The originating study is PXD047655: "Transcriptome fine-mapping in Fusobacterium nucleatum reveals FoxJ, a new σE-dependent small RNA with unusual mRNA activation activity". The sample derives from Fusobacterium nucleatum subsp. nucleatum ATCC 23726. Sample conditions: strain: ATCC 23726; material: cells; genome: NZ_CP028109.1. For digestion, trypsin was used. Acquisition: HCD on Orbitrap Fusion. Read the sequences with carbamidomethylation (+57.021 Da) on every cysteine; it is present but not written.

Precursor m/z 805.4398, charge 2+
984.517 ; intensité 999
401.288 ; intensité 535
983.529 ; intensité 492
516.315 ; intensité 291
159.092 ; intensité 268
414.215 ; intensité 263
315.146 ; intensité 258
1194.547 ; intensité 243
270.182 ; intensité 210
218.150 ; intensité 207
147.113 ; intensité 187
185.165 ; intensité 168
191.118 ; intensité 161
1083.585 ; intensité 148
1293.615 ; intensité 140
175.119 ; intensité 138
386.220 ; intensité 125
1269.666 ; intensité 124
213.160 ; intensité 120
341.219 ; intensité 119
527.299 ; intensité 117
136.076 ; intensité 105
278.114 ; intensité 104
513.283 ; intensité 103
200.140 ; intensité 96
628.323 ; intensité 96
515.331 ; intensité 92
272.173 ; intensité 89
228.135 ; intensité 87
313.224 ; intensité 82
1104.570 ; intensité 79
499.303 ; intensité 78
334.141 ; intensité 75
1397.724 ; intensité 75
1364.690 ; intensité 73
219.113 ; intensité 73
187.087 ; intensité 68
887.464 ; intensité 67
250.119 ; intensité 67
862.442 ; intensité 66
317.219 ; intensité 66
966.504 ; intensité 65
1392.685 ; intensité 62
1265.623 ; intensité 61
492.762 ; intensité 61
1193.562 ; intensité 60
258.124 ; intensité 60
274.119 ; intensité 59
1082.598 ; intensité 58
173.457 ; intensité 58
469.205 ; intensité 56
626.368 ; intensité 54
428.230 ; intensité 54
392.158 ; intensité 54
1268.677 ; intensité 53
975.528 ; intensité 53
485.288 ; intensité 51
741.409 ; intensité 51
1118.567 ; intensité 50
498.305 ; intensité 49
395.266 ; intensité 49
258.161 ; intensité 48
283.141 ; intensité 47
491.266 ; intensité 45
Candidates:
  IVGAWVPGQADN[Deamidated]LLR [good, 95%]
Formula: C73H116N20O21 | Calculated mass: 1608.8624 Da | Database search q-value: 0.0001 | Source protein: Glutaconyl-CoA decarboxylase subunit alpha (gcdA, D5RC23) | Protein's organism: Fusobacterium nucleatum | Neutral mass: 1608.865 Da | Order not fixed by the main ion series: I1-V2, G8-D11
Peak assignments: 159.09 immonium W | 175.12 y1 | 185.17 a2 | 213.16 b2 | 228.14 VGA internal | 258.12 AW internal | 270.18 b3 | 283.14 PGQ internal | 313.22 a4 | 315.15 GAW internal | 341.22 b4 | 401.29 y3 | 414.22 VGAW internal | 469.21 PGQAD internal | 492.76 y9++ | 498.31 y4-H2O | 499.30 a5 | 516.32 y4 | 527.30 b5 | 626.37 b6 | 887.46 y8 | 966.50 y9-H2O | 984.52 y9 | 1083.59 y10 | 1269.67 y11 | 1397.72 y13